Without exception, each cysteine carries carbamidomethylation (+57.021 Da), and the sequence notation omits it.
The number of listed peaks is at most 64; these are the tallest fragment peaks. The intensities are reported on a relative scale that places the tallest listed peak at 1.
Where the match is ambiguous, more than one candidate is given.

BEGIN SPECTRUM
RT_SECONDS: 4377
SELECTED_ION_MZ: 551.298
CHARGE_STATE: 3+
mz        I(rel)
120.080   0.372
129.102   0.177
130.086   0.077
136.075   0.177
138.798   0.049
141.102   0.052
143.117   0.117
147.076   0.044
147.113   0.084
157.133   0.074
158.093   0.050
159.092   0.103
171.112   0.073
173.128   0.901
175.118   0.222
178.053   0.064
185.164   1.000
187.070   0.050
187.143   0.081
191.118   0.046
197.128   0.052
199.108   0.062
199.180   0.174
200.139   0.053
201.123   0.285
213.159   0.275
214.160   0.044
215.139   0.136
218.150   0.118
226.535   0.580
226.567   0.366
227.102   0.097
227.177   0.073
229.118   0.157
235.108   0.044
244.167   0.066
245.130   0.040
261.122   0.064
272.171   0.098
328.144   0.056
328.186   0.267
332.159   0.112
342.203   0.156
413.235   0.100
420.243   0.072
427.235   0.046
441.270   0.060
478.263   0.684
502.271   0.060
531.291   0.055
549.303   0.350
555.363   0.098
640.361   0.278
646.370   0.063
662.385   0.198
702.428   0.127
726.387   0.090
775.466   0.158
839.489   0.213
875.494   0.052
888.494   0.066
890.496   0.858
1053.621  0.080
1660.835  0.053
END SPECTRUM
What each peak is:
y1 +R: 175.118
y2 +P: 272.171
y5 +GLI: 555.363
y6 +F: 702.428
y7 +H: 839.489
y7^2+: 420.243
y9 +TI: 1053.621
y11^2+ +PE: 640.361
y13^2+ +GD: 726.387
b2 +SL: 201.123
y1-17: 158.093
a2: 173.128
immonium F: 120.080
Top candidate: SLGDPETIHFGLIPR
Match probability: 99%
Alternative assignments: none
Modifications: none
Formula: C75H118N20O22

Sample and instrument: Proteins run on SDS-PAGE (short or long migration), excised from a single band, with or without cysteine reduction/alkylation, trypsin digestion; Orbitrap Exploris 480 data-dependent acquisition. Conditions of this sample: material: tomb wall material. Digestion was done with trypsin. Instrument of acquisition: Orbitrap Exploris 480.